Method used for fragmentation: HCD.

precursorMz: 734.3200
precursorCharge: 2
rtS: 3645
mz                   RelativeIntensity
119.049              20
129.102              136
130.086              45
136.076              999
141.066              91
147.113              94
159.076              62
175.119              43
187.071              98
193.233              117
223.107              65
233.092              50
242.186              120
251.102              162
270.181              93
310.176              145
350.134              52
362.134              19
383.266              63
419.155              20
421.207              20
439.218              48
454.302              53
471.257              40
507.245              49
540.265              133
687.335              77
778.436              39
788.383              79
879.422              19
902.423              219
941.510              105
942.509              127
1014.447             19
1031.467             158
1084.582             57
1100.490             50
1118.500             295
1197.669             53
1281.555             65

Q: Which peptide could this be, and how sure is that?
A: ADYSENTFTEYK, almost certain

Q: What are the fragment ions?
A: 147.113: y(1), 310.176: y(2), 439.218: y(3), 540.265: y(4), 687.335: y(5), 788.383: y(6), 902.423: y(7), 1031.467: y(8), 1118.500: y(9), 1281.555: y(10), 187.071: b(2), 350.134: b(3), 129.102: y(1)-H2O, 130.086: y(1)-NH3, 421.207: y(3)-H2O, 1014.447: y(8)-NH3, 1100.490: y(9)-H2O, 419.155: b(4)-H2O, 159.076: a(2), 223.107: internal YS-CO, 233.092: internal YS-H2O, 251.102: internal YS, 136.076: Imm-Y

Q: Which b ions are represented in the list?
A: b2 and b3.

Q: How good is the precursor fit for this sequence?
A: Referenced to the computed m/z of 734.3174, the error is +3.6 ppm.